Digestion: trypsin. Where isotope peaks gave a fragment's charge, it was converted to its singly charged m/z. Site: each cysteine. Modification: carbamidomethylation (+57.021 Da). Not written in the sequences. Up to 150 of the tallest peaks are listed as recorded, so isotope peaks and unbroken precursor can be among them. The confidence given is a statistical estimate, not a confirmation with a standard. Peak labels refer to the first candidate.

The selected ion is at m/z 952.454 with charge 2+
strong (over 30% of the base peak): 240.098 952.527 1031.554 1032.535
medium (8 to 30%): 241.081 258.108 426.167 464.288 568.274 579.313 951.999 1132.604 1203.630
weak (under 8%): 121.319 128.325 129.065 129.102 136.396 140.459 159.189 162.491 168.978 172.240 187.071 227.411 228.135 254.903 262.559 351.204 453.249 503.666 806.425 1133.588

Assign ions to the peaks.
1031.554	y9
240.098	b2-H2O
1132.604	y10
464.288	y4
426.167	b4-H2O
1203.630	y11
579.313	y5
568.274	PQNLD internal
258.108	b2
241.081	b2-NH3
351.204	y3
187.071	EG internal
453.249	PQNL internal
228.135	NL internal
129.102	y1-H2O

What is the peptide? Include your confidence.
{"EQEGEQATPQNLDLGFK": "99%"}

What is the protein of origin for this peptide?
NECAP-like protein CG9132 (LOC113504499, A0A7E5WQJ5, Trichoplusia ni), residues 130 to 146.